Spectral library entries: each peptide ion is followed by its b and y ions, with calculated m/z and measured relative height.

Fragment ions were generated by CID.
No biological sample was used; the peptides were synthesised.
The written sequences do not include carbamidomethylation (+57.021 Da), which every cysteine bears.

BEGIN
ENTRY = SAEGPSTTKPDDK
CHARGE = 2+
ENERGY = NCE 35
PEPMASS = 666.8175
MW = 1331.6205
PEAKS
• 262.140 — 420 = y2
• 288.119 — 20 = b3
• 345.140 — 40 = b4
• 377.167 — 30 = y3
• 442.193 — 10 = b5
• 474.219 — 739 = y4
• 494.751 — 160 = y9^2+
• 523.262 — 999 = y10^2+
• 529.225 — 20 = b6
• 587.783 — 609 = y11^2+
• 602.314 — 120 = y5
• 623.302 — 100 = y12^2+
• 630.273 — 60 = b7
• 703.362 — 170 = y6
• 731.321 — 110 = b8
• 804.410 — 140 = y7
• 859.416 — 210 = b9
• 891.442 — 70 = y8
• 956.468 — 20 = b10
• 988.495 — 430 = y9
• 1045.516 — 370 = y10
• 1071.495 — 829 = b11
• 1174.559 — 60 = y11
• 1186.522 — 210 = b12
END

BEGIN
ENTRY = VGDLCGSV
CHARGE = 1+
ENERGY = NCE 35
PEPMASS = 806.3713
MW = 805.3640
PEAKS
• 272.124 — 42 = b3
• 385.208 — 84 = b4
• 422.170 — 579 = y4
• 535.254 — 168 = y5
• 545.239 — 799 = b5
• 602.260 — 315 = b6
• 650.281 — 63 = y6
• 689.292 — 999 = b7
• 707.303 — 168 = y7
END

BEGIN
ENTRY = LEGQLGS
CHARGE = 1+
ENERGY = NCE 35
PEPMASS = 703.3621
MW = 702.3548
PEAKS
• 243.134 — 120 = b2
• 276.155 — 50 = y3
• 300.155 — 90 = b3
• 404.214 — 70 = y4
• 428.214 — 519 = b4
• 461.235 — 210 = y5
• 541.298 — 999 = b5
• 590.278 — 30 = y6
• 598.320 — 500 = b6
END

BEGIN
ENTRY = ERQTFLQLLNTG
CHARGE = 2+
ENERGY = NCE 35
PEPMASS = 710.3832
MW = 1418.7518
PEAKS
• 286.151 — 22 = b2
• 291.130 — 78 = y3
• 404.214 — 78 = y4
• 414.210 — 44 = b3
• 452.238 — 22 = b7^2+
• 508.780 — 89 = b8^2+
• 515.257 — 67 = b4
• 517.298 — 166 = y5
• 565.322 — 233 = b9^2+
• 622.343 — 422 = b10^2+
• 645.357 — 133 = y6
• 662.326 — 244 = b5
• 672.867 — 999 = b11^2+
• 758.441 — 166 = y7
• 775.410 — 289 = b6
• 903.468 — 333 = b7
• 905.509 — 67 = y8
• 1006.557 — 22 = y9
• 1016.552 — 322 = b8
• 1129.636 — 655 = b9
• 1134.615 — 22 = y10
• 1243.679 — 55 = b10
END